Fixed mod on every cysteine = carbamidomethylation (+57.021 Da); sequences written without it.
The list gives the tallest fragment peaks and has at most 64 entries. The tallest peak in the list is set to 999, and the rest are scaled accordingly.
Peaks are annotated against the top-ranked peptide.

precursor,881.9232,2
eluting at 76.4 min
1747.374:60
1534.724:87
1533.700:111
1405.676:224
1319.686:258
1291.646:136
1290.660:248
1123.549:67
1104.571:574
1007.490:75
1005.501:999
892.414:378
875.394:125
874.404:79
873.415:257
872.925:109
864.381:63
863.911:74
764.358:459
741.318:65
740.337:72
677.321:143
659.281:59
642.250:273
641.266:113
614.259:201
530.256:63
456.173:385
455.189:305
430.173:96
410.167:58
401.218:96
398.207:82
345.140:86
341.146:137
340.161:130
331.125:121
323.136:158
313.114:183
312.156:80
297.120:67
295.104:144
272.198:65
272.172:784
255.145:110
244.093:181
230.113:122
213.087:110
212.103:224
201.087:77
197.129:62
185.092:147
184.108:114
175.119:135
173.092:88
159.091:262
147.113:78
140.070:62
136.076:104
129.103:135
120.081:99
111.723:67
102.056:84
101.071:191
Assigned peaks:
175.119: y1 +R
272.172: y2 +P
401.218: y3 +E
530.256: y4 +E
677.321: y5 +F
764.358: y6 +S
892.414: y7 +Q
1005.501: y8 +L
1104.571: y9 +V
1290.660: y10 +W
1405.676: y11 +D
230.113: b2 +QT
659.281: b5 +QDW
255.145: y2-NH3
874.404: y7-H2O
875.394: y7-NH3
212.103: b2-H2O
213.087: b2-NH3
340.161: b3-H2O
341.146: b3-NH3
455.189: b4-H2O
456.173: b4-NH3
641.266: b5-H2O
642.250: b5-NH3
740.337: b6-H2O
741.318: b6-NH3
101.071: a1
872.925: prec-H2O++
873.415: prec-NH3++
244.093: int(QD)
345.140: int(TQD)
430.173: int(QDW)
102.056: E immonium
120.081: F immonium
159.091: W immonium
Sequence: QTQDWVLQSFEEPR
Confidence: very high, 99%
Mods: none | Elemental formula: C78H115N21O26 | Error: -0.2 ppm | Share of listed intensity explained: 72% | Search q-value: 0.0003 | Protein match: Cingulin (CGN, Q9P2M7) | Protein positions: 268-281 | Neutral mass: 1761.832 Da | Residues whose order the peaks leave open: Q1-T2

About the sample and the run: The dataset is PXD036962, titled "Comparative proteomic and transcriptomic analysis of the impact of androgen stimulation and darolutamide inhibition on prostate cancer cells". The analysed material came from Homo sapiens. The sample: strain: VCaP; material: prostate cancer cell line. The peptides come from proteins digested with trypsin. The instrument was Q Exactive Plus, and the fragmentation method was HCD.